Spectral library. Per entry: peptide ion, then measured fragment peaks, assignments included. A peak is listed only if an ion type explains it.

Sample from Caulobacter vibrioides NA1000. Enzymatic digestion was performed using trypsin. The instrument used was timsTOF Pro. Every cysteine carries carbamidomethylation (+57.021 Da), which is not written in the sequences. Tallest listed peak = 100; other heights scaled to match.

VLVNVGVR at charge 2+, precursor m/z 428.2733
[213.1603,1] b2
[214.1180,2] internal VN
[271.1399,1] internal NVG
[327.2010,1] internal LVN
[331.2088,9] y3
[370.2093,3] internal VNVG
[413.2507,4] y4-NH3
[430.2774,11] y4
[527.2936,9] y5-NH3
[544.3205,55] y5
[626.3630,5] y6-NH3
[643.3890,100] y6
[739.4460,1] y7-NH3
[756.4735,15] y7
Certainty: 99%